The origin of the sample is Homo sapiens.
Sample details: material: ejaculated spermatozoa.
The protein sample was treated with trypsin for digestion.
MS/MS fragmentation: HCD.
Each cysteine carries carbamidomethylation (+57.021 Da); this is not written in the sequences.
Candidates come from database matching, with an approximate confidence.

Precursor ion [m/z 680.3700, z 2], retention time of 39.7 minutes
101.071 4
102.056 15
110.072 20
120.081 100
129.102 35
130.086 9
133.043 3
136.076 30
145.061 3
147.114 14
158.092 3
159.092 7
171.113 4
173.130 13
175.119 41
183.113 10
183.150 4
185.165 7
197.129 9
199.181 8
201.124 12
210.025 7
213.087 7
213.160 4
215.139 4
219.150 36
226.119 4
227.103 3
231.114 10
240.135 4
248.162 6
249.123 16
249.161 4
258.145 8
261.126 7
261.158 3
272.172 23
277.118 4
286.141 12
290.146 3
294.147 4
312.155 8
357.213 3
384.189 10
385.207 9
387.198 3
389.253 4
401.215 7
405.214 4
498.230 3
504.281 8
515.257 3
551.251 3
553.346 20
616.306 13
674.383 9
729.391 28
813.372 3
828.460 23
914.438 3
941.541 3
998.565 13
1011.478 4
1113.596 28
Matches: {"VFN(deam)GLVLTNPER": "99%"}
Modified residues: deamidation on N3; Precursor error: +4.4 ppm; Share of listed intensity explained: 52%; Source protein: Dynein axonemal heavy chain 10 (DNAH10, Q8IVF4); Position in protein: 2662-2673; Measured neutral mass: 1358.725 Da; Stretches of unproven order: V1-F2, P10-E11
Assignments: 102.056 is Imm-E, 120.081 is Imm-F, 158.092 is y1-NH3, 171.113 is internal-GL, 175.119 is y1, 185.165 is internal-LV-CO, 197.129 is internal-LT-H2O, 213.160 is internal-LV, 215.139 is internal-LT, 219.150 is a2, 227.103 is internal-PE, 286.141 is internal-N(deam)GL, 384.189 is y3-NH3, 385.207 is internal-N(deam)GLV, 401.215 is y3, 498.230 is y4-NH3, 515.257 is y4, 616.306 is y5, 729.391 is y6, 828.460 is y7, 941.541 is y8, 998.565 is y9, 1113.596 is y10